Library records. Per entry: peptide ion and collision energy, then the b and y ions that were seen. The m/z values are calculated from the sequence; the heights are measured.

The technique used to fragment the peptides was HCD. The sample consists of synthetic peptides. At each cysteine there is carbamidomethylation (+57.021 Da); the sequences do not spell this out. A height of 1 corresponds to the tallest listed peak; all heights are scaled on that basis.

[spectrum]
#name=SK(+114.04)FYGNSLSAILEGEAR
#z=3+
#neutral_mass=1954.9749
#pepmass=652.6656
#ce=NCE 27
ProductMz	intensity	assignment
674.347	1.000	y6
561.263	0.730	y5
945.500	0.530	y9
432.220	0.520	y4
787.431	0.350	y7
1169.559	0.270	b10
898.405	0.230	b7
858.468	0.220	y8
246.156	0.100	y2
1282.643	0.090	b11
449.706	0.080	b7(2+)
549.764	0.080	b9(2+)
811.373	0.070	b6
1011.489	0.070	b8
585.283	0.060	b10(2+)
330.177	0.050	b2
375.199	0.050	y3
477.246	0.050	b3
640.309	0.050	b4
175.119	0.040	y1
337.677	0.040	y6(2+)
641.825	0.040	b11(2+)
697.330	0.040	b5
394.219	0.030	y7(2+)
506.248	0.030	b8(2+)
1058.584	0.030	y10
1098.521	0.030	b9
406.190	0.020	b6(2+)

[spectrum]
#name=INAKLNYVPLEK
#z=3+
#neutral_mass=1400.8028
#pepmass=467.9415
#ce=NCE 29
ProductMz	intensity	assignment
486.292	1.000	y4
817.457	0.200	b7
276.155	0.150	y2
243.650	0.120	y4(2+)
585.361	0.100	y5
389.239	0.080	y3
654.393	0.070	b6
427.266	0.060	b4
748.424	0.050	y6
147.113	0.040	y1
409.232	0.030	b7(2+)
540.350	0.030	b5
862.467	0.030	y7
228.134	0.020	b2
975.551	0.020	y8

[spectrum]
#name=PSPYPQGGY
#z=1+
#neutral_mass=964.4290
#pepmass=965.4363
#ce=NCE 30
ProductMz	intensity	assignment
521.235	1.000	y5
781.352	0.210	y7
445.208	0.070	b4
684.299	0.050	y6
868.384	0.050	y8
424.183	0.040	y4
185.092	0.030	b2
282.145	0.020	b3
542.261	0.020	b5
670.320	0.020	b6

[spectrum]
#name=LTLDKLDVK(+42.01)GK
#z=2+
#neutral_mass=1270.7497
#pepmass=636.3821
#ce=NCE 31
ProductMz	intensity	assignment
579.840	1.000	y10(2+)
529.316	0.940	y9(2+)
701.419	0.780	y6
1057.625	0.740	y9
944.541	0.730	y8
215.139	0.680	b2
588.335	0.580	y5
829.514	0.560	y7
204.134	0.480	y2
374.240	0.460	y3
472.774	0.330	y8(2+)
473.308	0.310	y4
415.261	0.290	y7(2+)
147.113	0.250	y1
443.250	0.210	b4
684.429	0.170	b6
1068.630	0.150	b9
799.456	0.090	b7
1158.673	0.050	y10

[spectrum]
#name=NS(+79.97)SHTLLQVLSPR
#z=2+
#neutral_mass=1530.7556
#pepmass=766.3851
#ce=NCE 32
ProductMz	intensity	assignment
1026.631	1.000	y9
812.499	0.760	y7
925.583	0.650	y8
699.415	0.630	y6
359.204	0.430	y3
582.348	0.400	y10(2+)
571.356	0.260	y5
472.288	0.250	y4
272.172	0.230	y2
1163.690	0.200	y10
175.119	0.120	y1
625.864	0.090	y11(2+)
481.211	0.030	b8(2+)
506.139	0.030	b4
720.271	0.030	b6
607.187	0.020	b5

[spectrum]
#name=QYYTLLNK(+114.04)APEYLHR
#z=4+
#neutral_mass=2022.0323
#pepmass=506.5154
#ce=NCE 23
ProductMz	intensity	assignment
621.323	1.000	y9(2+)
407.714	0.650	y6(2+)
443.233	0.570	y7(2+)
677.865	0.570	y10(2+)
452.246	0.540	y10(3+)
577.977	0.520	y13(3+)
523.623	0.500	y12(3+)
489.940	0.440	y11(3+)
414.551	0.410	y9(3+)
669.324	0.370	b5
564.301	0.310	y8(2+)
814.421	0.290	y6
734.407	0.200	y11(2+)
588.325	0.190	y4
425.262	0.170	y3
312.178	0.150	y2
885.458	0.150	y7
294.666	0.130	y4(2+)
376.537	0.130	y8(3+)
784.931	0.110	y12(2+)
175.119	0.070	y1
292.129	0.060	b2
718.364	0.060	b11(2+)
782.408	0.060	b6
556.240	0.050	b4
213.135	0.030	y3(2+)

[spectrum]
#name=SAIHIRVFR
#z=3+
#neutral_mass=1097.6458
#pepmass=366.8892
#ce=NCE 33
ProductMz	intensity	assignment
414.254	1.000	y6(2+)
470.796	0.800	y7(2+)
506.314	0.320	y8(2+)
345.724	0.280	y5(2+)
175.119	0.210	y1
522.303	0.160	b5
159.076	0.110	b2
421.256	0.080	y3
322.187	0.070	y2
289.182	0.050	y4(2+)
690.441	0.020	y5
577.357	0.010	y4

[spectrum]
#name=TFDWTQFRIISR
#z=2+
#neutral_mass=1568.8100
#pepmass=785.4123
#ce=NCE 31
ProductMz	intensity	assignment
603.841	1.000	y9(2+)
175.119	0.120	y1
364.150	0.100	b3
661.354	0.060	y10(2+)
249.123	0.050	b2
488.319	0.040	y4
1395.706	0.040	b11
262.151	0.030	y2
375.235	0.030	y3
734.888	0.030	y11(2+)
1082.505	0.030	b8
510.801	0.020	y8(2+)
550.230	0.020	b4
1195.589	0.020	b9
1308.674	0.020	b10

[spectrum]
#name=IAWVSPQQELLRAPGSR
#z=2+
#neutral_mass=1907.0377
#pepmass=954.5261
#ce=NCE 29
ProductMz	intensity	assignment
371.208	1.000	b3
416.225	0.814	y4
175.119	0.680	y1
676.376	0.587	y12(2+)
487.262	0.546	y5
862.466	0.433	y15(2+)
719.892	0.309	y13(2+)
1733.933	0.247	b16
769.426	0.217	y14(2+)
869.532	0.217	y8
1492.827	0.217	b13
711.399	0.186	b12(2+)
1351.744	0.186	y12
185.128	0.175	b2
897.984	0.175	y16(2+)
470.276	0.165	b4
1438.776	0.155	y13
557.308	0.124	b5
1039.521	0.093	b9

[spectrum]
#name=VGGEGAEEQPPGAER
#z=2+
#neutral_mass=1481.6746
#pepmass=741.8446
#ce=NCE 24
ProductMz	intensity	assignment
626.326	1.000	y6
857.364	0.340	b9
754.384	0.160	y7
883.427	0.150	y8
1012.469	0.150	y9
1140.528	0.110	y11
529.273	0.090	y5
663.800	0.080	y13(2+)
729.305	0.080	b8
343.161	0.070	b4
600.262	0.070	b7
471.220	0.050	b6
692.310	0.050	y14(2+)
1083.506	0.040	y10
175.119	0.030	y1
304.162	0.030	y2
954.416	0.030	b10
432.220	0.020	y4
635.289	0.020	y12(2+)
214.119	0.010	b3
375.199	0.010	y3
400.183	0.010	b5
1179.528	0.010	b13

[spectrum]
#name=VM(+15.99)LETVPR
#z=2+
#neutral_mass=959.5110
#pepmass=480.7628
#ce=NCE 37
ProductMz	intensity	assignment
714.414	1.000	y6
601.330	0.520	y5
472.288	0.460	y4
247.111	0.300	b2
272.172	0.280	y2
175.119	0.080	y1
371.240	0.080	y3
861.450	0.040	y7
360.195	0.030	b3

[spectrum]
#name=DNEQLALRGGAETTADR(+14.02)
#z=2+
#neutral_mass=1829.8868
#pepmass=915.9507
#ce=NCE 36
ProductMz	intensity	assignment
189.135	1.000	y1
858.437	0.930	y16(2+)
736.894	0.320	y14(2+)
891.417	0.320	y9
1642.767	0.220	b16
230.077	0.190	b2
359.120	0.190	b3
577.294	0.160	y5
487.178	0.130	b4
600.262	0.080	b5
1254.607	0.080	b12
1527.740	0.070	b15
801.416	0.060	y15(2+)
834.395	0.060	y8
940.485	0.050	b8
580.805	0.040	y11(2+)

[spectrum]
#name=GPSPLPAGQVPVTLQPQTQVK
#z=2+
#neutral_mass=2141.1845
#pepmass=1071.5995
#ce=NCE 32
ProductMz	intensity	assignment
1238.710	1.000	y11
700.399	0.690	y6
1690.949	0.300	y16
845.978	0.190	y16(2+)
452.250	0.180	b5
904.489	0.170	b10
1042.589	0.140	y9
1337.779	0.120	y12
1522.859	0.120	y14
475.287	0.090	y4
242.114	0.080	b3
339.166	0.080	b4
620.340	0.080	b7
951.046	0.080	y18(2+)
828.457	0.070	y7
941.541	0.070	y8
1442.800	0.060	b15
805.420	0.050	b9
1593.896	0.050	y15
677.362	0.040	b8
1100.610	0.040	b12
1201.658	0.040	b13
155.081	0.030	b2
246.181	0.030	y2
374.240	0.030	y3
994.562	0.030	y19(2+)
1141.658	0.030	y10
1465.837	0.030	y13
147.113	0.020	y1
549.303	0.020	b6
603.346	0.020	y5
1314.742	0.020	b14
902.520	0.010	y17(2+)